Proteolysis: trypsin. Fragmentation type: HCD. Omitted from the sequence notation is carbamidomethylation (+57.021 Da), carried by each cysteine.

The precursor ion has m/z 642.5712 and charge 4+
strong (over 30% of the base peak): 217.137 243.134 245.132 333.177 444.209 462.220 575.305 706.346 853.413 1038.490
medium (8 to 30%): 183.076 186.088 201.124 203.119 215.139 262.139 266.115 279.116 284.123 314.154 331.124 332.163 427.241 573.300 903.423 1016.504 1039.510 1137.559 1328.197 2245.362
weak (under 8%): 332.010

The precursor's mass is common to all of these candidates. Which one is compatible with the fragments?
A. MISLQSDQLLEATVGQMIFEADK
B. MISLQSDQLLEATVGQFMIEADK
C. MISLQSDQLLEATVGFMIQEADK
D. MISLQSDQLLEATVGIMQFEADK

Which one? B, MISLQSDQLLEATVGQFMIEADK. Ion types: b and y; matched: 11 for A, 13 for B, 10 for C and 10 for D.

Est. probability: 90%
Marked peaks: 186.088 -> GQ internal; 201.124 -> IS internal; 215.139 -> LE-CO internal; 217.137 -> a_2; 243.134 -> LE internal; 245.132 -> b_2; 262.139 -> y_2; 279.116 -> FM internal; 314.154 -> b_3-H2O; 331.124 -> QSD internal; 332.163 -> b_3; 333.177 -> y_3; 427.241 -> b_4-H2O; 444.209 -> y_4-H2O; 462.220 -> y_4; 573.300 -> b_5; 575.305 -> y_5; 706.346 -> y_6; 853.413 -> y_7; 903.423 -> b_8; 1016.504 -> b_9; 1038.490 -> y_9; 1137.559 -> y_10